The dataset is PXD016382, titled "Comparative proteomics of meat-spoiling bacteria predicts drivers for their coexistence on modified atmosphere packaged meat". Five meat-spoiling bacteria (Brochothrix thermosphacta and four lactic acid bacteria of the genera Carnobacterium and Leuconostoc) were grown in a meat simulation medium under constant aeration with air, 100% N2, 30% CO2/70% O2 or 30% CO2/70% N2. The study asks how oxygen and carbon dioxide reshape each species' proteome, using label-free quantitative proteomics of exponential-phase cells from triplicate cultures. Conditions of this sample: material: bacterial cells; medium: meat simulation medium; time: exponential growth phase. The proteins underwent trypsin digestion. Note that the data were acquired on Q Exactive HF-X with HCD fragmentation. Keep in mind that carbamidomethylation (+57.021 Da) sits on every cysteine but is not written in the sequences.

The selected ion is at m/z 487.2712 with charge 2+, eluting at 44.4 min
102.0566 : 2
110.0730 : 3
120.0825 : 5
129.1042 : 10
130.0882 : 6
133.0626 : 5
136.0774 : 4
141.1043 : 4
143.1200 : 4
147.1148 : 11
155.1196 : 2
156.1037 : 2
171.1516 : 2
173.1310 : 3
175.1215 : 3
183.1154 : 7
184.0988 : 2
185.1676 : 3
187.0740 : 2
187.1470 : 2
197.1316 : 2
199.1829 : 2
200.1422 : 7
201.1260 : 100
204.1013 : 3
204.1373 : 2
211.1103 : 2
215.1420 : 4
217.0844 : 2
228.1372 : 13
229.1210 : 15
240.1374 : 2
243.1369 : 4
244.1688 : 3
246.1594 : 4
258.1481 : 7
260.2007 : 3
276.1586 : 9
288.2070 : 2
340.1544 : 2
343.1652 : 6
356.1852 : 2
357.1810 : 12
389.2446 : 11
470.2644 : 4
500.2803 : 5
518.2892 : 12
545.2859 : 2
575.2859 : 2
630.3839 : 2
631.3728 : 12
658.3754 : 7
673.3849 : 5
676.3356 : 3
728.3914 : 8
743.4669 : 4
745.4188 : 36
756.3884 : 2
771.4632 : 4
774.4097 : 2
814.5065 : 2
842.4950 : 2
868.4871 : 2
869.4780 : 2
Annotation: 102.06 is imm(E), 129.10 is y1-H2O, 130.09 is y1-NH3, 147.11 is y1, 200.14 is int LN-CO, 201.13 is a2, 211.11 is b2-H2O, 215.14 is int IE-CO, 228.14 is int LN, 229.12 is b2, 243.14 is int IE, 258.15 is y2-H2O, 276.16 is y2, 343.17 is b3, 357.18 is int NIE, 389.24 is y3, 470.26 is int LNIE, 500.28 is y4-H2O, 518.29 is y4, 631.37 is y5, 728.39 is y6-NH3, 745.42 is y6
Peptide candidates:
1) DLNIEIEK	0.99
Modified residues: none | Elemental formula: C42H72N10O16 | Precursor error: +15.5 ppm | Cleavages seen: 6 of 7 | Species: Carnobacterium maltaromaticum